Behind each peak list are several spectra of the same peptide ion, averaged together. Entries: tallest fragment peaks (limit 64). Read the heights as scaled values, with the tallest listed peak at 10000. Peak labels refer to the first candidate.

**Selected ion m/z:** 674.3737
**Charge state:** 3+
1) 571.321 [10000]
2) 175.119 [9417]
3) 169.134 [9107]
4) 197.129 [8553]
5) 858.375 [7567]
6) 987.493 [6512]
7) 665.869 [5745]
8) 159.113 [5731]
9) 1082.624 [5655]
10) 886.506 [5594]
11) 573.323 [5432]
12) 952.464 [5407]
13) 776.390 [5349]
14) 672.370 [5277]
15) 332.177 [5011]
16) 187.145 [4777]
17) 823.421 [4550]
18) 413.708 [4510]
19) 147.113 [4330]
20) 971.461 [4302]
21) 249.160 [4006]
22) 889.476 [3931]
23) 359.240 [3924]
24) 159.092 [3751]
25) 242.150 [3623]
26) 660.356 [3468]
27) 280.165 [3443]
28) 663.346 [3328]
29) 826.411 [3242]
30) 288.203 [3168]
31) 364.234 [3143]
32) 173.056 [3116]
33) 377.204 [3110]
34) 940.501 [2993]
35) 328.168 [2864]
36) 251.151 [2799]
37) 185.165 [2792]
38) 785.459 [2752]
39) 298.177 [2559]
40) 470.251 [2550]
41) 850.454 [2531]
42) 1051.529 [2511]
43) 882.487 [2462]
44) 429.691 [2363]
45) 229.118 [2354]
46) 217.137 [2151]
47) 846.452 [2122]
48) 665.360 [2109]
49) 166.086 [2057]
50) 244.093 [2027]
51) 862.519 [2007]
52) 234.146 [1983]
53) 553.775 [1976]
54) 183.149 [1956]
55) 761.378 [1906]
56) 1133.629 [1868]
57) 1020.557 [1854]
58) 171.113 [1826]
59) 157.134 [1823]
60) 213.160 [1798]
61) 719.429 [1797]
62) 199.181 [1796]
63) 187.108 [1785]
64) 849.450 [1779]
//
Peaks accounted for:
* 169.13 = a2
* 175.12 = y1
* 197.13 = b2
* 288.20 = y2
* 298.18 = a3
* 332.18 = b6(2+)
* 359.24 = y3
* 413.71 = b7(2+)
* 470.25 = b8(2+)
* 571.32 = y5
* 663.35 = b6
* 672.37 = y6
* 785.46 = y7
* 826.41 = b7
* 886.51 = y8
* 1082.62 = y10
Likeliest peptide: PVESIHYLPVTLTPDALR (high, 99%)
Modified residues: none; Elemental formula: C93H149N23O27; Monoisotopic mass: 2020.0993 Da; Explained intensity: 36%; Stretches of unproven order: P1-V2, E3-H6, P9-V10, P14-D15

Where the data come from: organism=Escherichia coli. Dissociation method: HCD.